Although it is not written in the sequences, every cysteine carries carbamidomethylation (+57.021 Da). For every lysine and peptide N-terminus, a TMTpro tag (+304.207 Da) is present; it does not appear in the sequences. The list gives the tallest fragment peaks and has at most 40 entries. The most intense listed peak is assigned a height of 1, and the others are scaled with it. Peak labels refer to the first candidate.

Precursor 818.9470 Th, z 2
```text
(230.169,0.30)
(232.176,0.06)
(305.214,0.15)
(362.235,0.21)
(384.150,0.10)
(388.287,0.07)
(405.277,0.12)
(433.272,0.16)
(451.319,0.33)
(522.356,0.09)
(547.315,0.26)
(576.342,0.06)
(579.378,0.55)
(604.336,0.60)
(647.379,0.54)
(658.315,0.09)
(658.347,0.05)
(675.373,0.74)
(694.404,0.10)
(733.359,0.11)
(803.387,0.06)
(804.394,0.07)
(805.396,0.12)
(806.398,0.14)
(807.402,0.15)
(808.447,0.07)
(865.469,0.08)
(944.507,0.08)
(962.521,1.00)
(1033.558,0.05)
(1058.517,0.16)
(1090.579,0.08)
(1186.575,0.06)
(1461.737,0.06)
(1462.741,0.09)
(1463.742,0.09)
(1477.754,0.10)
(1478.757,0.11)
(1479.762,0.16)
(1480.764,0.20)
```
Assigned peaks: 451.319 y1 +K, 522.356 y2 +A, 579.378 y3 +G, 694.404 y4 +D, 808.447 y5 +N, 865.469 y6 +G, 962.521 y7 +P, 1033.558 y8 +A, 1090.579 y9 +G, 362.235 b1 +G, 433.272 b2 +A, 547.315 b3 +N, 604.336 b4 +G, 675.373 b5 +A, 1058.517 b9, 1186.575 b11 +GA, 944.507 y7-H2O, 658.347 b5-NH3, 405.277 a2, 576.342 a4, 647.379 a5, 384.150 internal PGND, 305.214 whole tag
Sequences that fit:
1. GANGAPGNDGAK (prob. 99%)
Modifications: only the fixed ones
Elemental formula: C56[13C]14H115N17[15N]4O23
Share of listed intensity explained: 74%
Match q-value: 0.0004
Species: Homo sapiens
Measured neutral mass: 1635.879 Da
Residues whose order the peaks leave open: none

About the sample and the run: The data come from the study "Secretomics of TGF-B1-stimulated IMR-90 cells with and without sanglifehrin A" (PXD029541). organism=Homo sapiens. Sample details: strain: IMR-90; material: lung fibroblast culture supernatant (secretome); method: TMT multiplexed, Orbitrap Fusion Lumos; extract: tryptic peptides. Enzyme: trypsin.